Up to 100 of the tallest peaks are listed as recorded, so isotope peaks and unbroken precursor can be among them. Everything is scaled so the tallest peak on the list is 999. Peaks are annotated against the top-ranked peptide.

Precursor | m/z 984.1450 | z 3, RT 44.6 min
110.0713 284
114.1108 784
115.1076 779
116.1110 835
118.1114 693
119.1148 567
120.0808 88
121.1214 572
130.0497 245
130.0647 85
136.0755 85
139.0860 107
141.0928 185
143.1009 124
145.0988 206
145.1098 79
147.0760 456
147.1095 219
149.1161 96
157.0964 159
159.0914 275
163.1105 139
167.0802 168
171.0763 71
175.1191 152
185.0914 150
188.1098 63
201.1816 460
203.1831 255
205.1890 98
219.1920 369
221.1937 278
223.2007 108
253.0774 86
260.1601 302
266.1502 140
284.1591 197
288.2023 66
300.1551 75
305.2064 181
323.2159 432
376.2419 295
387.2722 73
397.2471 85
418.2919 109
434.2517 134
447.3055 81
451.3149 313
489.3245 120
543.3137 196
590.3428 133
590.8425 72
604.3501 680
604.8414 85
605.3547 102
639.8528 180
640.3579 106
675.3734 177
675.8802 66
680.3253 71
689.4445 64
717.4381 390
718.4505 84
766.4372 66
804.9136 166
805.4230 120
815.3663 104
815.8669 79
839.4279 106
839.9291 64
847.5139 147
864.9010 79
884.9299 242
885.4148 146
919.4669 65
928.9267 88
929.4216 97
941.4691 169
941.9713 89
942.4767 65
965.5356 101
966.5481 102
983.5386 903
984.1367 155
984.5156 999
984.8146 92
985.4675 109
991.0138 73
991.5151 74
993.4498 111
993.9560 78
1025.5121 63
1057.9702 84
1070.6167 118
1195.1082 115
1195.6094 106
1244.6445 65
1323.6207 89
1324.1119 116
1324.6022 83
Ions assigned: 451.3149 y1+ | 766.4372 y3+ | 965.5356 y6+ | 434.2517 b1+ | 680.3253 b3+ | 815.3663 b10++ | 864.9010 b11++ | 928.9267 b12++ | 993.4498 b13++ | 159.0914 W immonium | 114.1108 tag reporter | 115.1076 tag reporter | 116.1110 tag reporter | 118.1114 tag reporter | 119.1148 tag reporter | 121.1214 tag reporter | 815.8669 b10++ isotope | 929.4216 b12++ isotope | 993.9560 b13++ isotope
Best match: (+304.21)-EMDEC(+57.02)RVEFEVQEAGAWEK(+304.21) (prob. 90%)
Chemical formula: C113[13C]14H196N32[15N]2O42S2
Calculated monoisotopic mass: 2949.4098 Da
Mass error: +1.1 ppm
Bond coverage: 8 of 18
Precursor neutral mass: 2949.413 Da

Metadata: Organism of origin: Penaeus vannamei. Conditions of this sample: material: hepatopancreas; treatment: white spot syndrome virus infection; time: 12 h post infection. The protease here was trypsin. Run on Q Exactive HF.